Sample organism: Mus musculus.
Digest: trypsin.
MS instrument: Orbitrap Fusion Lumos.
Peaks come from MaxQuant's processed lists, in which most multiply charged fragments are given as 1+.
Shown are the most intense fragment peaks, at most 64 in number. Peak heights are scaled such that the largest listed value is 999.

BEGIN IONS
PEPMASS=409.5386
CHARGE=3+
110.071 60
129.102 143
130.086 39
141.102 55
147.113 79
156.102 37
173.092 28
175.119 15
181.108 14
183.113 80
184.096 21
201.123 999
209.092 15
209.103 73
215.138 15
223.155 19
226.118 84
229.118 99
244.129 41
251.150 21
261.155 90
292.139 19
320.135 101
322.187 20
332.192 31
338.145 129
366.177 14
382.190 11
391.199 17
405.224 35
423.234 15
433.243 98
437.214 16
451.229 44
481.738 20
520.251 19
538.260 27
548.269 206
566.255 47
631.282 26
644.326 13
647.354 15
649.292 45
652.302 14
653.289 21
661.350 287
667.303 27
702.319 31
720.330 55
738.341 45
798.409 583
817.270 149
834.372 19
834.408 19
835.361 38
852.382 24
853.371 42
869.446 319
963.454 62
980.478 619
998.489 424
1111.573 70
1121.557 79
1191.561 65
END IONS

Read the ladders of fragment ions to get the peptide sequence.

The precursor has m/z 409.5386 and charge 3+, which gives a neutral mass of 1225.594 Da.

y ions, from the C-terminus, starting at water plus a proton (19.018):
y1 147.113: +128.095 = K
y2 261.155: +114.042 = N
y3 332.192: +71.037 = A
y4 433.243: +101.051 = T
y5 548.269: +115.026 = D
y6 661.350: +113.081 = L/I
y7 798.409: +137.059 = H
y8 869.446: +71.037 = A
y9 998.489: +129.043 = E
y10 1111.573: +113.084 = L/I
MH+ minus the last y ion: 115.03 = D

b ladder, read from the N-terminal end, beginning with a proton (1.007):
b2 229.118: +228.111 = possibly D + L/I, or E + V, or M + P
b(n) 566.255: +337.137 = an unread stretch

It matches DLEAHIDTANK, which is 1225.594 Da by calculation. The mass differences alone cannot distinguish L from I.

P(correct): 99%
Fragment ions:
110.071,imm(H)
129.102,y1-H2O
130.086,y1-NH3
147.113,y1
173.092,internal-TA
181.108,internal-AH-CO
201.123,a2
209.103,internal-AH
223.155,internal-HI-CO
229.118,b2
244.129,y2-NH3
251.150,internal-HI
261.155,y2
320.135,internal-EAH-H2O
322.187,internal-AHI
332.192,y3
338.145,internal-EAH
366.177,internal-HID
391.199,y7-NH3++
433.243,y4
437.214,internal-AHID
451.229,internal-LEAH
538.260,a5
548.269,y5
566.255,b5
644.326,y6-NH3
661.350,y6
798.409,y7
869.446,y8
980.478,y9-H2O
998.489,y9
1111.573,y10